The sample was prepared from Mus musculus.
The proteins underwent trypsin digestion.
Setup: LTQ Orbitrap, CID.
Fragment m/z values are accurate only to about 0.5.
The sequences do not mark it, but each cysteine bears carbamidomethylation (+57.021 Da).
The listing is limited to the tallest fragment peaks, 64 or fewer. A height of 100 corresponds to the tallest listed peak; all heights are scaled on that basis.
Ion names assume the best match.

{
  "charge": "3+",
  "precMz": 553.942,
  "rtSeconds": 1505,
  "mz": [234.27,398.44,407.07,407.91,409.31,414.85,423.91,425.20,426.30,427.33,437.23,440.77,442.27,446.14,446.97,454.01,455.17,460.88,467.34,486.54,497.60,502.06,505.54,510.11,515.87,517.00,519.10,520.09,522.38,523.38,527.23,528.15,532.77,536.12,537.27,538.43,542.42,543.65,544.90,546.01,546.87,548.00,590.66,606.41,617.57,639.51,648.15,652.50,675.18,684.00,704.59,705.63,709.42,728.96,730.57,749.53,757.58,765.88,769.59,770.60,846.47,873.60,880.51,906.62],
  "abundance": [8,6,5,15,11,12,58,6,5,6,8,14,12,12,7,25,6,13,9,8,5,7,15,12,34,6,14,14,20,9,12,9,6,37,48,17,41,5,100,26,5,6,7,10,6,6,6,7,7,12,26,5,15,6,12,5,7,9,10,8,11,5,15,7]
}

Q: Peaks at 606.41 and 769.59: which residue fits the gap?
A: Subtraction gives 163.18, which matches the residue mass of tyrosine (Y) (163.06).

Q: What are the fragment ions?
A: {"446.14": "b7^2", "454.01": "y8^2", "505.54": "b13^3", "515.87": "y13^3", "522.38": "y9^2", "606.41": "y6", "684.00": "b12^2", "704.59": "y12^2", "757.58": "b13^2", "769.59": "y7", "906.62": "y8"}

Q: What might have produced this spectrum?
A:
- DHLNHHHYVAAAFK (near certain, 99%)

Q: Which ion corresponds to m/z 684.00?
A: m/z 684.00, ion b12^2, the first 12 residues (DHLNHHHYVAAA), charge 2+.

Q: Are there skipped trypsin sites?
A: The peptide contains none.